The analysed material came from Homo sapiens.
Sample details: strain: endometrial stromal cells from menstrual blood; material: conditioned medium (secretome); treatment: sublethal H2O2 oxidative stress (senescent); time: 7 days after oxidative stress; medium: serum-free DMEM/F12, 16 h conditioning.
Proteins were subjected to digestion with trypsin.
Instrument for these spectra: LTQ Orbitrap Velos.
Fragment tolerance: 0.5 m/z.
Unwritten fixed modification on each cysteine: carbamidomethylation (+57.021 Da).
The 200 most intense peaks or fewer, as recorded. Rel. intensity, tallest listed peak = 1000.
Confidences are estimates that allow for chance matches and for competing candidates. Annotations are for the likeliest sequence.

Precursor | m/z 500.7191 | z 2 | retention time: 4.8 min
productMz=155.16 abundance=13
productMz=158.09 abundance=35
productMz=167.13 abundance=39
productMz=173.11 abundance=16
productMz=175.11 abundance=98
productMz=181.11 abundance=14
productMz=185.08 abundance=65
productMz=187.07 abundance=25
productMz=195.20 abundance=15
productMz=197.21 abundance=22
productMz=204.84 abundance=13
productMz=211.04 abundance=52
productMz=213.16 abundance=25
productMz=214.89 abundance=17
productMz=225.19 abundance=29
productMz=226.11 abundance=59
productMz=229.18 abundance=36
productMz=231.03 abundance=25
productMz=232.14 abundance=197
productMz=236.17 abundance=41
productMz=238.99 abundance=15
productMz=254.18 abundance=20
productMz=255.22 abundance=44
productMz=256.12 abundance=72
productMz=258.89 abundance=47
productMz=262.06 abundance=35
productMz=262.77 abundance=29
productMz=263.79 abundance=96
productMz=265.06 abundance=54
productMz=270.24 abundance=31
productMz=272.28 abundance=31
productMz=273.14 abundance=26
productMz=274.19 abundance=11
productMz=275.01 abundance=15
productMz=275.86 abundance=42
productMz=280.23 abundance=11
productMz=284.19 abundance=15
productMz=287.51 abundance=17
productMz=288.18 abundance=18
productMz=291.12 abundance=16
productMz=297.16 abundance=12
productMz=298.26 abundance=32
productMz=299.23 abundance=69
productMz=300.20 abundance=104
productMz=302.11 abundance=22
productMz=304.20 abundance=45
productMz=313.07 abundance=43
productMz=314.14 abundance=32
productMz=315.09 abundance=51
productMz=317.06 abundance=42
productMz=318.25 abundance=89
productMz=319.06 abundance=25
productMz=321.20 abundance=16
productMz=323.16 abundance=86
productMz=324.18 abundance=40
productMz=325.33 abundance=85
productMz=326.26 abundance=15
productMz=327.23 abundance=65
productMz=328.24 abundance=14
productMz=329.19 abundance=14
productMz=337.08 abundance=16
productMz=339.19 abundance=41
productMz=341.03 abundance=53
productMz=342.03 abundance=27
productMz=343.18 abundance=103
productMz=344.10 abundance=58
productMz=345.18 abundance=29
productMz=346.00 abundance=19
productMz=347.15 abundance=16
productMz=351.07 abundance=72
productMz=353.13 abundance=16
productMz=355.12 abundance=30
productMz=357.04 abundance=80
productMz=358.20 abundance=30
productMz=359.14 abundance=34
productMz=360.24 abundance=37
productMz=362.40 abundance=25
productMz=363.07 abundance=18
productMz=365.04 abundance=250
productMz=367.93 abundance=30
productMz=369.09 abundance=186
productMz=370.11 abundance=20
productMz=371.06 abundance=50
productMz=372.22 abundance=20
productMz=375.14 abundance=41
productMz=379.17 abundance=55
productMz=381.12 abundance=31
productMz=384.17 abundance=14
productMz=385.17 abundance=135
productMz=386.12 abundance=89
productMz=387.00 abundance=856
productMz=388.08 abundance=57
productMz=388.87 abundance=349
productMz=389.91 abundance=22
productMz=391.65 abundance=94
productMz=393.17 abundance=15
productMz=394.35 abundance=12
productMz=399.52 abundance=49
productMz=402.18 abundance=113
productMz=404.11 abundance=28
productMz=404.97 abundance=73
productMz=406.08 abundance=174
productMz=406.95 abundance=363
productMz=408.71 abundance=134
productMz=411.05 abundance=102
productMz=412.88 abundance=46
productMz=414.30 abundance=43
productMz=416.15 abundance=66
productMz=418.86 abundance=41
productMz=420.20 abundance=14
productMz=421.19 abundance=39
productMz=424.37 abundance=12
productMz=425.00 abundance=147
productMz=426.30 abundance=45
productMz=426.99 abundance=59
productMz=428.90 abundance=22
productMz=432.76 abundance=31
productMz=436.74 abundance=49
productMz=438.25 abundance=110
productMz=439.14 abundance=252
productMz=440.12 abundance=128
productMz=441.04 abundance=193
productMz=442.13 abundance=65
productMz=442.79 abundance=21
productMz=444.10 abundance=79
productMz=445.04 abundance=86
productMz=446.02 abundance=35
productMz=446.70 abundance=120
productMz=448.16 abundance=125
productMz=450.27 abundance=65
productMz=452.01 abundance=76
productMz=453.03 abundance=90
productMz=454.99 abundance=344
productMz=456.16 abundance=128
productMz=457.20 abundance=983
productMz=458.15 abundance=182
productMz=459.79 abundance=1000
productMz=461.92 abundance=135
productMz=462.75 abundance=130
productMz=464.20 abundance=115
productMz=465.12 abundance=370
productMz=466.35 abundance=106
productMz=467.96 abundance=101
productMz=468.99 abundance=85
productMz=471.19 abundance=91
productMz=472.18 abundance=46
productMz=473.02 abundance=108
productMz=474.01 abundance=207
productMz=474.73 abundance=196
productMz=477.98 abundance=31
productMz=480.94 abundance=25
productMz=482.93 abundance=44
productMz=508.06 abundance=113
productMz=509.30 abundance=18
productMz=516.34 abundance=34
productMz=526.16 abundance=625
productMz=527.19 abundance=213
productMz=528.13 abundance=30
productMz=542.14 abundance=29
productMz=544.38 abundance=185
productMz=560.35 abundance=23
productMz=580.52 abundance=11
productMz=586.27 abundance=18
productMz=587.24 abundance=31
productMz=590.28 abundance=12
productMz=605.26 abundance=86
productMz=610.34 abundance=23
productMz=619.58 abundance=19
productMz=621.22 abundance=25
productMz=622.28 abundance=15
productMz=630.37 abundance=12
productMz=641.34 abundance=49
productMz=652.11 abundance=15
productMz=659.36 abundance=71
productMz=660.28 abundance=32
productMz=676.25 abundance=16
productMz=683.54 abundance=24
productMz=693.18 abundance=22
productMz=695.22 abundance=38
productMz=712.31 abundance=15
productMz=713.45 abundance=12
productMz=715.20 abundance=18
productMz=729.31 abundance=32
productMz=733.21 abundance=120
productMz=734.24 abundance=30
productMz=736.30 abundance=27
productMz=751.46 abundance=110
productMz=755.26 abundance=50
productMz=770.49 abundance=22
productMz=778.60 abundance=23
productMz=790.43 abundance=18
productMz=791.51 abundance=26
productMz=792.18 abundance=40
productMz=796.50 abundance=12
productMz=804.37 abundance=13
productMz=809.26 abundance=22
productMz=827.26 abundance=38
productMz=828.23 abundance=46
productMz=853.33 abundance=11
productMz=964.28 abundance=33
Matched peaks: y1 = 175.11; y2 = 232.14; y3 = 360.24; y5 = 544.38; y6 = 659.36; y3-17 = 343.18; b4-18 = 439.14; b5-18 = 526.16; b7-18 = 751.46; y4 or b4 = 457.20; b5-18 M+1 = 527.19; y6 M+1 = 660.28
Sequence: EPDDSPQGR (almost certain, 99%)
Formula: C39H61N13O18 | Monoisotopic mass: 999.4258 Da | Error: -2.1 ppm | Bond coverage: 5 of 8 | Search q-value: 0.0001 | Source protein: C-type mannose receptor 2 (MRC2, Q9UBG0) | Protein positions: 818-826 | Observed mass: 999.424 Da